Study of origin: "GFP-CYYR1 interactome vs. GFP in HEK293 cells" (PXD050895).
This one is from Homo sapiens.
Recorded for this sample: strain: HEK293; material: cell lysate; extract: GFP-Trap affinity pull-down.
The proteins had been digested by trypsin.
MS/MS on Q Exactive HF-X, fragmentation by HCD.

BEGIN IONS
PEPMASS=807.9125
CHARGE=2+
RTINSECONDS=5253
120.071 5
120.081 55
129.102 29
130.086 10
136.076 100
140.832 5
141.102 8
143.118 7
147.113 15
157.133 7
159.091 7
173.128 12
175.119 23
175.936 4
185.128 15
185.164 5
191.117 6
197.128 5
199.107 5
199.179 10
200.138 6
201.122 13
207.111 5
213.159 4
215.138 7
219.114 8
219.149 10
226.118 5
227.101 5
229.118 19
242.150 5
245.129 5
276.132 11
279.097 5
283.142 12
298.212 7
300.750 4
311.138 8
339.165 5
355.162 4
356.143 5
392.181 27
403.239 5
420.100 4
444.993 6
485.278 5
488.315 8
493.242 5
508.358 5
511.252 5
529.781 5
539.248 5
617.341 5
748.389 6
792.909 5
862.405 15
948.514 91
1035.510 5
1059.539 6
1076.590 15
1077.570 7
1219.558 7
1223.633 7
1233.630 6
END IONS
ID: LDYFQPSFESLIR
How sure: confident
Other possibilities: none
Elemental formula: C76H111N17O22
Theoretical neutral mass: 1613.8090 Da
Mass error: +0.9 ppm
Share of listed intensity explained: 55%
Bonds covered: 6 of 12
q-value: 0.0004
Protein match: Bridging integrator 3 (BIN3, Q9NQY0)
Residues: 191-203
Measured neutral mass: 1613.810 Da
Order not fixed by the main ion series: L1-D2, P6-E9, S10-I12
Ions assigned: y1 +R 175.119, y4 +SLI 488.315, y8 948.514, y10 +FQ 1223.633, b2 +LD 229.118, b3 +Y 392.181, b4 +F 539.248, y9-NH3 1059.539, y9-H2O++ 529.781, a2 201.122, a4 511.252, internal QP 226.118, internal FQ 276.132, internal DY 279.097, internal YF-CO 283.142, internal YF 311.138, immonium F 120.081, immonium Y 136.076